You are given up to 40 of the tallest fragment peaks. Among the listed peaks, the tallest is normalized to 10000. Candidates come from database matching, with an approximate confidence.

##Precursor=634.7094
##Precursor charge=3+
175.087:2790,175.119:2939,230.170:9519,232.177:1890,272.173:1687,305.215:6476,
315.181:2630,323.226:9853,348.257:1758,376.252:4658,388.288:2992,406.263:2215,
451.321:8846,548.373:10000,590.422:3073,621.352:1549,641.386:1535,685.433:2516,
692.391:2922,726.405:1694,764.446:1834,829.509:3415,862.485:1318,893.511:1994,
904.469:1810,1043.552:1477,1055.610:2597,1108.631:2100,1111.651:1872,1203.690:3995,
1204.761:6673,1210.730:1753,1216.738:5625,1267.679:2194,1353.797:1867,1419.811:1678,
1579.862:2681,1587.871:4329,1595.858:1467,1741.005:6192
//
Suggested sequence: [TMTpro]-TQSAPDK[TMTpro]DK[TMTpro]
Reliability: 99%
Mods: a TMTpro tag on the N-terminus, a TMTpro tag on K7 and a TMTpro tag on K9
Molecular formula: C64[13C]21H143N15[15N]6O26
Calculated monoisotopic mass: 1901.1040 Da
Mass error: +1.3 ppm
Intensity explained: 21%
Bond coverage: 5 of 8
Source protein: Rho guanine nucleotide exchange factor 11 (Arhgef11, Q68FM7)
Organism: Mus musculus
Precursor neutral mass: 1901.106 Da
Order not shown by the fragments: Q2-S3, P5-D6, K7-D8
Matched peaks:
y1 451.32
y5 1210.73
y6++ 641.39
b1 406.26
b3 621.35
b4 692.39
b6 904.47
b8++ 726.41
tag ion 305.22

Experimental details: The sample originates from Mus musculus. Conditions of this sample: strain: C57BL/6J; genotype: wild type; mixed in run: ages 6, 15, 24 and 30 months. Digested with trypsin. MS used: Orbitrap Fusion Lumos.